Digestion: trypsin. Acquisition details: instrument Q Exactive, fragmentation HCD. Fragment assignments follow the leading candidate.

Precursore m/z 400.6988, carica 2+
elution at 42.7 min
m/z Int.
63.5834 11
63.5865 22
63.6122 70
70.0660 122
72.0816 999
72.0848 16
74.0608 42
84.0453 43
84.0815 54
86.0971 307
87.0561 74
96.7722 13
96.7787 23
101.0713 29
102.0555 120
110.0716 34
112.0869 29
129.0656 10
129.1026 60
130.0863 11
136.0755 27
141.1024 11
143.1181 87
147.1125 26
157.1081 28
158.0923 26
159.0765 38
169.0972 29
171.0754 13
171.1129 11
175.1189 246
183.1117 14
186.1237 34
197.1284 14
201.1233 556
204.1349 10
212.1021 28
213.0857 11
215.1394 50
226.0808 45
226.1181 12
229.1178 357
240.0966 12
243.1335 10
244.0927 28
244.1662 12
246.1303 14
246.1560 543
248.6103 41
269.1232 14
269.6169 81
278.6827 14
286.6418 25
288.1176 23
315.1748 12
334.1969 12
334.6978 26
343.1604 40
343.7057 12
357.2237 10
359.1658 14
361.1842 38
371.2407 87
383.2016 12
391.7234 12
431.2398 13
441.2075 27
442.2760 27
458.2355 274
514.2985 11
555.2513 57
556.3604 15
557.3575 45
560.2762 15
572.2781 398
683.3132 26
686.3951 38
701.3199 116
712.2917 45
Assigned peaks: 175.1189 [y1 +R]; 246.1560 [y2 +A]; 361.1842 [y3 +D]; 458.2355 [y4 +P]; 572.2781 [y5 +N]; 286.6418 [y5^2+]; 701.3199 [y6 +E]; 229.1178 [b2 +VE]; 343.1604 [b3 +N]; 157.1081 [y1-H2O]; 158.0923 [y1-NH3]; 441.2075 [y4-NH3]; 683.3132 [y6-H2O]; 201.1233 [a2]; 212.1021 [internal NP]; 213.0857 [internal PD]; 226.0808 [internal EN-H2O]; 244.0927 [internal EN]; 70.0660 [Imm-P]; 72.0816 [Imm-V]; 84.0453 [Imm-E-H2O]; 87.0561 [Imm-N]; 102.0555 [Imm-E]; 112.0869 [Imm-R-NH3]
Rank 1: VENPDAR
P(correct): 0.99
Next best: n/a
PTMs: none
Theoretical neutral mass: 799.3824 Da
Precursor error: +0.8 ppm
Bond coverage: 6 of 6
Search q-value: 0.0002
Neutral mass: 799.383 Da